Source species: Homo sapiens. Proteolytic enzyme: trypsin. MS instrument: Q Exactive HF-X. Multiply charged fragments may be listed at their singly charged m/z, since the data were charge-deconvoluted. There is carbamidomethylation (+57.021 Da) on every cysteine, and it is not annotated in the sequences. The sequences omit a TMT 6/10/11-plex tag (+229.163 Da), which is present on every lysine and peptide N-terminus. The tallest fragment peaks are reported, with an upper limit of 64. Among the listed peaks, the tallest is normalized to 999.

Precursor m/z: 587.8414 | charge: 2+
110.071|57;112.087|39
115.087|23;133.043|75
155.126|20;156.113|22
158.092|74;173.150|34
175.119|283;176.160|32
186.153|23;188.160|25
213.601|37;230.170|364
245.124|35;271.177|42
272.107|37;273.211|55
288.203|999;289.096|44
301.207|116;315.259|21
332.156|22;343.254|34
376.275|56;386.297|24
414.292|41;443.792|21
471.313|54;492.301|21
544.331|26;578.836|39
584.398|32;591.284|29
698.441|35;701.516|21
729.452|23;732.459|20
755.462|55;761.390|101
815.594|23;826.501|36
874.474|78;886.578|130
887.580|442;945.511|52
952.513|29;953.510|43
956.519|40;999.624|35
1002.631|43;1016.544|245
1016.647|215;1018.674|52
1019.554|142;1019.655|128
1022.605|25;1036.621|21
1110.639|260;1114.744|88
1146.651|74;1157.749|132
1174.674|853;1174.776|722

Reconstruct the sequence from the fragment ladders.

The precursor sits at m/z 587.8414 with charge 2+, so the neutral mass is 1173.668 Da.

Stepping through the y ions from the C-terminus, beginning from water plus a proton (19.018):
y1 175.119: +156.101 = R
y ion 591.284: +416.165 = an unread stretch
y ion 761.390: +170.106 = a gap that could be A + V, or G + L/I
y ion 874.474: +113.084 = L/I
End of the y ladder to MH+: 300.20 = A with the terminal +229.16

b series, reading in from the N-terminus, initial value a proton (1.007):
b1 301.207: +300.200 = A with the terminal +229.16
b2 414.292: +113.085 = L/I
b3 471.313: +57.021 = G
b4 584.398: +113.085 = L/I
b ion 698.441: +114.043 = a mass that would fit N, or G + G
b ion 755.462: +57.021 = G
b ion 826.501: +71.039 = A
Whole peptide (MH+, less water) minus the last b ion: 330.16 = an unread stretch

Between the cleavages of b 826.501 and y 175.119, by the precursor mass: 174.06 = a mass that would fit S + S

The steps fix ALGL<gap 114.043>GA<gap 174.06>R, where a mass stands for residues that they leave open. Each L may be isoleucine.

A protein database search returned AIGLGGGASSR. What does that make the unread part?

Gap 114.043 -> GG (114.043)
Gap 174.06 -> SS (174.064)
Total: 1173.667 Da calculated, 1173.668 Da from the precursor.

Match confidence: 0.99
Peak annotations: 1174.674 prec, 230.170 tag ion, 175.119 y1, 301.207 b1, 761.390 y9, 874.474 y10, 158.092 y1-NH3, 273.211 a1, 755.462 b7, 471.313 b3, 414.292 b2, 578.836 prec-H2O++, 112.087 imm. R-NH3, 826.501 b8, 245.124 y2-NH3, 698.441 b6, 584.398 b4, 591.284 y7, 386.297 a2, 332.156 y3-NH3